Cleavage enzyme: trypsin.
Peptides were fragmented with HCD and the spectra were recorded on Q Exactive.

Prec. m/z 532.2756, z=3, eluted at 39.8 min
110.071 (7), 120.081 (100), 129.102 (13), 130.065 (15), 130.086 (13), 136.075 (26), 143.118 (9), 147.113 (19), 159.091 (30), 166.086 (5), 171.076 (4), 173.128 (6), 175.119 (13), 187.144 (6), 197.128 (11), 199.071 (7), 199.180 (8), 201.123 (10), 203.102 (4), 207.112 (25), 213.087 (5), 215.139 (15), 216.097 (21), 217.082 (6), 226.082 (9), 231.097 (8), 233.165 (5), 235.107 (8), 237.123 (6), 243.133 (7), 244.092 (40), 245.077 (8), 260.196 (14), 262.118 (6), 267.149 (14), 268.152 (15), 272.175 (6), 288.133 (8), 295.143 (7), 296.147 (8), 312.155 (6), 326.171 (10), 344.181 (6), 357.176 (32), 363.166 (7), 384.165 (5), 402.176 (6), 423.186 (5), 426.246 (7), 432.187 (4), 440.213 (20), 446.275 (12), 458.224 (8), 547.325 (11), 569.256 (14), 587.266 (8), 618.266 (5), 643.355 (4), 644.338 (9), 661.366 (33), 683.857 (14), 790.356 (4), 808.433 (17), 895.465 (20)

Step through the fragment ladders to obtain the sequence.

With a charge of 3+, the precursor at m/z 532.2756 amounts to 1593.805 Da as a neutral molecule.

y ions, from the C-terminus, starting at water plus a proton (19.018):
y1 147.113: +128.095 = K
y2 260.196: +113.083 = L/I
y3 446.275: +186.079 = W
y4 547.325: +101.050 = T
y5 661.366: +114.041 = N
y6 808.433: +147.067 = F
y7 895.465: +87.032 = S
The gap from the last y ion to the whole peptide (MH+) is 699.35, which corresponds to residues left unassigned

Start at 1.007 (a proton) and follow the b series from the N-terminus:
b2 244.092: +243.085 = a gap that fits D + Q, or E + N, or G + W (order open)
b3 357.176: +113.084 = L/I
b4 458.224: +101.048 = T
b5 587.266: +129.042 = E

Given the precursor mass, the b ion at 587.266 and the y ion at 895.465 break bonds that are 113.09 apart: L/I

These steps get as far as <gap 243.085>LTELSFNTWLK, leaving the gaps open. Each L may be isoleucine.

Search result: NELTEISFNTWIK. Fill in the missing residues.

NE accounts for the 243.085 gap (calc. 243.086).
Its calculated mass is 1593.804 Da, and the precursor gives 1593.805.

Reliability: 99%
Identified fragments: 120.081 F immonium, 129.102 y1-H2O, 130.086 y1-NH3, 147.113 y1, 159.091 W immonium, 173.128 internal IS-CO, 187.144 internal LT-CO, 197.128 internal LT-H2O, 201.123 internal IS, 203.102 internal TE-CO, 207.112 internal SF-CO, 213.087 internal TE-H2O, 215.139 internal LT, 216.097 a2, 226.082 b2-H2O, 231.097 internal TE, 235.107 internal SF, 243.133 internal EL, 244.092 b2, 260.196 y2, 262.118 internal FN, 288.133 internal TW, 326.171 internal ELT-H2O, 344.181 internal ELT, 357.176 b3, 363.166 internal FNT, 384.165 internal NTW-H2O, 402.176 internal NTW, 440.213 b4-H2O, 446.275 y3, 458.224 b4, 547.325 y4, 569.256 b5-H2O, 587.266 b5, 643.355 y5-H2O, 644.338 y5-NH3, 661.366 y5, 808.433 y6, 895.465 y7